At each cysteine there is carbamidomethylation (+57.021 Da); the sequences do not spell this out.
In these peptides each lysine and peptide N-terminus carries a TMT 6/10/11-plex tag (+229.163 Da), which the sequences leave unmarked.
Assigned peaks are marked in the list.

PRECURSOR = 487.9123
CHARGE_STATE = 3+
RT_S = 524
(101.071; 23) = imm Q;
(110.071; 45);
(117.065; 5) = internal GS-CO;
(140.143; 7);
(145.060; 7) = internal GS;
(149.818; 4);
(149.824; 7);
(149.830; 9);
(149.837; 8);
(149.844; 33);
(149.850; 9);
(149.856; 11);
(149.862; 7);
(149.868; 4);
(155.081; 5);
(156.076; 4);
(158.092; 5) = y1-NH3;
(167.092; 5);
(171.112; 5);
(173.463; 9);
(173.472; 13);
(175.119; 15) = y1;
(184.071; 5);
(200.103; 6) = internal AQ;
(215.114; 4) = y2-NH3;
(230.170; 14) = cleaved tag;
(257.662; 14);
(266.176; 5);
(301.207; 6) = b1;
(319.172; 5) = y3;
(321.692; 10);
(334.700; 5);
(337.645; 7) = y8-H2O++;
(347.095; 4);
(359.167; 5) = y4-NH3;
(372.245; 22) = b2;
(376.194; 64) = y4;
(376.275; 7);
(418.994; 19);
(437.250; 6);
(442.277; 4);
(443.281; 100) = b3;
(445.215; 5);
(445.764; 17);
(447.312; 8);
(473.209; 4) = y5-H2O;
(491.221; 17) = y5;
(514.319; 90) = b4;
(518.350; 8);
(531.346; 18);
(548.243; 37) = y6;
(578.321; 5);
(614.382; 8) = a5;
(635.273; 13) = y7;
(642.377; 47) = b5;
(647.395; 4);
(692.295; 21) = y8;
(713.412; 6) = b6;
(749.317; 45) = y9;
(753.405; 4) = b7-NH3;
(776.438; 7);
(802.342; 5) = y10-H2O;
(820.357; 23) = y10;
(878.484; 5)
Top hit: AAAAQAGGSGN[Deamidated]GSGR 99%
Calculated mass: 1460.7171 Da | Error: -1.4 ppm | Matched intensity: 64% | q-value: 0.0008 | From protein: PH domain-containing protein (CTHT_0071110, G0SFK0) | Location: 403-417 | Organism: Chaetomium thermophilum | Neutral mass: 1460.715 Da

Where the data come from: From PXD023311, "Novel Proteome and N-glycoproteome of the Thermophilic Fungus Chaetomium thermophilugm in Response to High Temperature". This one is from Thermochaetoides thermophila. Digestion was done with trypsin. The instrument was Q Exactive Plus, and the fragmentation method was HCD.